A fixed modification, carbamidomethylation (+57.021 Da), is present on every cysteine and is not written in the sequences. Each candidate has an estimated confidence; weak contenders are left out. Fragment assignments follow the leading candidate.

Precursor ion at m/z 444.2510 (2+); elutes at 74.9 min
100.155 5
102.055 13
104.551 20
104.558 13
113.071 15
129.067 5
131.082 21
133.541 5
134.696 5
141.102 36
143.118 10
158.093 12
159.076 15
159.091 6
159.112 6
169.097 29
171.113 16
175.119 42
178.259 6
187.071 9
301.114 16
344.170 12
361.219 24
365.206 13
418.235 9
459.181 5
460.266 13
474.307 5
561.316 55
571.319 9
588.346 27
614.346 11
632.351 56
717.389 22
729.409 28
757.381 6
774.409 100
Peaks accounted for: y1 +R 175.119; y3 +SV 361.219; y4 +I 474.307; y5 +N 588.346; y6 +E 717.389; y7 +G 774.409; b2 +IG 171.113; y1-NH3 158.093; y5-NH3 571.319; y7-NH3 757.381; a2 143.118; int(GEN) 301.114; imm(E) 102.055
Putative peptide: IGENISVR
ID confidence: 99%
Molecular formula: C37H66N12O13
Explained intensity: 43%
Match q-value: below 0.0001
From protein: Elongation factor Ts (tsf, Q7WJ93)
Measured neutral mass: 886.487 Da
Probable second peptide in the scan: GTPATVWR (2+, m/z 444.24): b2 159.076; y3 460.266; y4 561.316; y5 632.351; y6 729.409

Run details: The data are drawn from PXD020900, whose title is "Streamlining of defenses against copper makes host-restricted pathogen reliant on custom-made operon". Source organism: Bordetella bronchiseptica. Sample details: material: cells; medium: Stainer-Scholte medium. Digestion of the proteins employed trypsin. Tandem mass spectra were obtained on Q Exactive.